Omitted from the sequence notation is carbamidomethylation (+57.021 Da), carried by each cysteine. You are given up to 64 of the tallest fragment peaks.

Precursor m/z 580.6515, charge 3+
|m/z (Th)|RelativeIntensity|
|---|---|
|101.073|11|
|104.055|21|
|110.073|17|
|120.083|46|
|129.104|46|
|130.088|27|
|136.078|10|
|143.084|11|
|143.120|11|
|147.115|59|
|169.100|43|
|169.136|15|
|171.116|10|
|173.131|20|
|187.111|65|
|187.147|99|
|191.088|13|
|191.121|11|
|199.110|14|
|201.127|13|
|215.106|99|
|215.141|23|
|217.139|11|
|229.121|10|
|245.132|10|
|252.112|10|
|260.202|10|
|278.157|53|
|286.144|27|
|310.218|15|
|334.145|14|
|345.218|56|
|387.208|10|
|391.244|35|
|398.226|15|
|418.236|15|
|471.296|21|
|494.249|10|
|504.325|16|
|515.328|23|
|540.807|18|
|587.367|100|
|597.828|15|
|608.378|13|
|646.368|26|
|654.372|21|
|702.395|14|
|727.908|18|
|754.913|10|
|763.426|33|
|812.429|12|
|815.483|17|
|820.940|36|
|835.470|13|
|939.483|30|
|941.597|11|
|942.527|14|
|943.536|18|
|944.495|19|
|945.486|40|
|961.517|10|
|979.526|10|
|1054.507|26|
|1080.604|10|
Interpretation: VDAFLNHQIDPVLMK
Estimated confidence: almost certain, 99%
Molecular formula: C79H126N20O22S
Monoisotopic mass: 1738.9076 Da
From protein: Xanthine phosphoribosyltransferase (xpt, A0A1D2K871)
Species: Brochothrix thermosphacta
Residues the ladder does not order: P11-V12
Marked peaks: 101.073 immonium Q, 104.055 immonium M, 110.073 immonium H, 120.083 immonium F, 129.104 y1-H2O, 130.088 y1-NH3, 147.115 y1, 187.111 a2, 201.127 ID-CO internal, 215.106 b2, 229.121 ID internal, 252.112 NH internal, 278.157 y2, 286.144 b3, 310.218 PVL internal, 334.145 DAF internal, 391.244 y3, 540.807 y9++, 587.367 y5, 597.828 y10++, 654.372 y11++, 702.395 y6, 727.908 y12++, 754.913 y13-NH3++, 763.426 y13++, 812.429 y14-NH3++, 815.483 y7, 820.940 y14++, 943.536 y8, 1080.604 y9

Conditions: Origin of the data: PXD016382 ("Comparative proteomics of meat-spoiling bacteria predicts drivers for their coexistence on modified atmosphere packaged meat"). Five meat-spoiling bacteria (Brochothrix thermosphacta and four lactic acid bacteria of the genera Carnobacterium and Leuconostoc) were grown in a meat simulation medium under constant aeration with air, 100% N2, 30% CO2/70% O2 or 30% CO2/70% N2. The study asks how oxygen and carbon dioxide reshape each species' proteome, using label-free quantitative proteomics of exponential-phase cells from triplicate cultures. Sample conditions: material: bacterial cells; medium: meat simulation medium; time: exponential growth phase. Peptides were produced with trypsin as the protease. Instrument used: Q Exactive HF-X. Fragmentation used: HCD.